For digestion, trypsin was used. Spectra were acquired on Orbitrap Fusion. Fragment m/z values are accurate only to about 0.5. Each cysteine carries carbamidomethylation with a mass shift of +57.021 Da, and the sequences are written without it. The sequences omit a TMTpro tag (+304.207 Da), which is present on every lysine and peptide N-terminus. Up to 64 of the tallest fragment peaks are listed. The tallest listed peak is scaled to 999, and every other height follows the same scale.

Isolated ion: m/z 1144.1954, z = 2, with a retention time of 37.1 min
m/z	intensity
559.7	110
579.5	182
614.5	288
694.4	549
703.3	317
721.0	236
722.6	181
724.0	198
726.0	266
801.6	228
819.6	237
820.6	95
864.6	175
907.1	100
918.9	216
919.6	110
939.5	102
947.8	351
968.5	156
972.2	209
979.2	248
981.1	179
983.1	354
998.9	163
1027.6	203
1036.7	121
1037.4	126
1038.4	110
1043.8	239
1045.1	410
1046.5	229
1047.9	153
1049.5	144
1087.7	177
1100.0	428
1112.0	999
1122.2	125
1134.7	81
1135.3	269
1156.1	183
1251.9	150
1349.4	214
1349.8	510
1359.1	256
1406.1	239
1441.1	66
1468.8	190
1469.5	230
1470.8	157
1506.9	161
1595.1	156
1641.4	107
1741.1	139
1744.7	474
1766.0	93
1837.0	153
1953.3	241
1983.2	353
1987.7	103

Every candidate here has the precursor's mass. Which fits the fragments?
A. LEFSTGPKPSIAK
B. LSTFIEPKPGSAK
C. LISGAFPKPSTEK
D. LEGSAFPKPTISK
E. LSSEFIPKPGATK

A. Matching b and y ions: 14 for A, 3 for B, 2 for C, 3 for D and 3 for E.

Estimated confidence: high
What each peak is:
694.4 → b3
703.3 → y8++
1135.3 → parent-H2O++
1406.1 → y8
819.6 → y5
801.6 → y5-H2O
1468.8 → b8
722.6 → y4
864.6 → b5-H2O
1506.9 → y9
1837.0 → b12
1251.9 → y6
1741.1 → y11
1036.7 → b7
939.5 → b6
820.6 → y5 13C
1766.0 → b11
1441.1 → a8